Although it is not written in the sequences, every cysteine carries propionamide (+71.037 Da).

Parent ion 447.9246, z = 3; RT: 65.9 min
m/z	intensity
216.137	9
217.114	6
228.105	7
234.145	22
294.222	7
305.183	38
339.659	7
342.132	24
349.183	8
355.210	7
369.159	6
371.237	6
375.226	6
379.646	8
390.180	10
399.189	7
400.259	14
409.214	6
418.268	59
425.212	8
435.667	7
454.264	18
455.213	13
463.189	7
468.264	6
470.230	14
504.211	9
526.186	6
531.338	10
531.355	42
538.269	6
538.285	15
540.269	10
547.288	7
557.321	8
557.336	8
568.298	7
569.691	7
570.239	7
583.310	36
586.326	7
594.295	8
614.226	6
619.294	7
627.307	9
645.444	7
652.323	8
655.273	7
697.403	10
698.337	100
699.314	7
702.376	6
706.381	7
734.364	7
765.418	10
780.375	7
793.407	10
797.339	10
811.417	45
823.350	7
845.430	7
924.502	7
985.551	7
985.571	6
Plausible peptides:
  DLKPEN[Deamidated]LLLASK 99%
PTMs: deamidation on N6 | Calculated monoisotopic mass: 1340.7551 Da | Mass error: -2.4 ppm | Share of listed intensity explained: 56% | Bonds covered: 9 of 11 | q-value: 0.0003
Fragment matches:
y2 +SK: 234.145
y3 +A: 305.183
y4 +L: 418.268
y5 +L: 531.355
y9: 985.551
y10^2 +K: 557.336
b4: 454.264
b5 +E: 583.310
b6 +N[Deamidated]: 698.337
b7 +L: 811.417
b8 +L: 924.502
y2-H2O: 216.137
y4-H2O: 400.259
b7-H2O: 793.407
int. PEN[Deamidated]: 342.132
int. PEN[Deamidated]L: 455.213
int. PEN[Deamidated]LL: 568.298

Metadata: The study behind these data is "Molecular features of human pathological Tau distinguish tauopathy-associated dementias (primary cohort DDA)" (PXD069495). Sample: Homo sapiens. Cortex homogenised, sarkosyl-insoluble fraction isolated by ultracentrifugation, FASP trypsin digestion with acrylamide alkylation, C18 desalting; nanoElute C18 90 min gradient on timsTOF Pro in DDA-PASEF mode. Conditions of this sample: material: cerebral cortex; clinical group: Alzheimer disease; extract: sarkosyl-insoluble fraction. Digestion of the proteins employed trypsin. What were the spectra measured on? timsTOF Pro.